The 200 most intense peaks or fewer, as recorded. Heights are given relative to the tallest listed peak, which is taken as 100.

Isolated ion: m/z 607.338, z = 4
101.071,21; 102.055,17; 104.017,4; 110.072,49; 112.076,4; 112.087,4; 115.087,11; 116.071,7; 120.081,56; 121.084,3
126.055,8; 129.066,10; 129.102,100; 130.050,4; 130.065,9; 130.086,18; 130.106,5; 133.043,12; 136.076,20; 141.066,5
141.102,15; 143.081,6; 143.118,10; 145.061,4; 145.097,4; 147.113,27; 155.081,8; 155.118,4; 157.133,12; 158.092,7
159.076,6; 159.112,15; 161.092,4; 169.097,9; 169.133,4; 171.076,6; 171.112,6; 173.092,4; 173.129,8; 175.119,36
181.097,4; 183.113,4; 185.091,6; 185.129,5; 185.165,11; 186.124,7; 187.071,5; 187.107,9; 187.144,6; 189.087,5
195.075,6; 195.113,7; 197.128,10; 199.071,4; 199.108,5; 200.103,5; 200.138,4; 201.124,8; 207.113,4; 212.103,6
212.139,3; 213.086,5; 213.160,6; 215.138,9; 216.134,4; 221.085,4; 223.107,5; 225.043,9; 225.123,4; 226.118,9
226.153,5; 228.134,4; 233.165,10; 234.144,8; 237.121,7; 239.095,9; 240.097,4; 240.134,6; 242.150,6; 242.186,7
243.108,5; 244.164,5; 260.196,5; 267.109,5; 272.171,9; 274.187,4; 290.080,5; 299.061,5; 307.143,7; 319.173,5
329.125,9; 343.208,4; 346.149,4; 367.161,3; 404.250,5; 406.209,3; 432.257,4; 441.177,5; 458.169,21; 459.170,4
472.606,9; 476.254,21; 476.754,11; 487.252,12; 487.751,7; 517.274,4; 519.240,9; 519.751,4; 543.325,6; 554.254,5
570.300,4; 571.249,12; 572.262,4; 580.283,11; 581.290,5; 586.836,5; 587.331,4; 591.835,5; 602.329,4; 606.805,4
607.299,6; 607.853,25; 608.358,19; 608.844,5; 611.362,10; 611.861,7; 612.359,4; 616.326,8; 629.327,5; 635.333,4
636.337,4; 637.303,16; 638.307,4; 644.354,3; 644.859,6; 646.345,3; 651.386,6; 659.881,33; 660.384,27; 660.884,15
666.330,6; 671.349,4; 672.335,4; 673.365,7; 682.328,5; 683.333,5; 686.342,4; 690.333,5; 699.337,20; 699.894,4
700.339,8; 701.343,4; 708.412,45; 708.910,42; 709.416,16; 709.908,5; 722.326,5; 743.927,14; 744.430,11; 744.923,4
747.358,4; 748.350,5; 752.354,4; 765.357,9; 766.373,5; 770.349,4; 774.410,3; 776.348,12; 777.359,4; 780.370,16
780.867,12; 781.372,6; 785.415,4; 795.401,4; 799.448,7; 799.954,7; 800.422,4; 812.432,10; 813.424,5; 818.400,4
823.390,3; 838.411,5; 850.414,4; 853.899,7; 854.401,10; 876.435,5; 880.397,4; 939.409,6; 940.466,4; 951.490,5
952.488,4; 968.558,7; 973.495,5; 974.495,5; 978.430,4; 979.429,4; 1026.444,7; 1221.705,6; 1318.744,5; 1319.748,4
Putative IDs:
* KLPAC(+57.02)EIQAPPPRPPKNQGLSK | confident
Modifications: carbamidomethylation on C5
Elemental formula: C107H180N32O30S
Explained intensity: 33%
Species: Homo sapiens
Fragment matches: imm. Q (101.071), imm. E (102.055), imm. R-NH3 (112.087), y1-H2O (129.102), y1-NH3 (130.086), imm. C(cam) (133.043), y1 (147.113), b4-NH3^2 (197.128), y2-H2O (216.134), y2 (234.144), b2 (242.186), PAC(+57.02) internal (329.125), y4 (404.250), PAC(+57.02)E internal (458.169), PAC(+57.02)E internal isotope (459.170), y13^3 (472.606), b5 (570.300), y11^2 (611.362), y11^2 isotope (611.861), y11^2 2nd isotope (612.359), y6-NH3 (629.327), y6 (646.345), y12^2 (659.881), y12^2 isotope (660.384), y12^2 2nd isotope (660.884), b6-NH3 (682.328), b6-NH3 isotope (683.333), y13-NH3^2 (699.894), y13^2 (708.412), y13^2 isotope (708.910), y13^2 2nd isotope (709.416), y14^2 (743.927), y14^2 isotope (744.430), b7-NH3 (795.401), y15-NH3^2 (799.448), y15-NH3^2 isotope (799.954), b7 (812.432), y9 (968.558), y11 (1221.705)

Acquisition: The sample under study is from Homo sapiens. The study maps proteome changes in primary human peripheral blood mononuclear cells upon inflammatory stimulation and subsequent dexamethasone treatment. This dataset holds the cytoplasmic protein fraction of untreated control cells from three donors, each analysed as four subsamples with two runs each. The sample: material: peripheral blood mononuclear cells; treatment: untreated control; extract: cytoplasmic proteins; method: LC-MS/MS, Q Exactive. The proteins had been digested by trypsin. Fragmentation mode: HCD.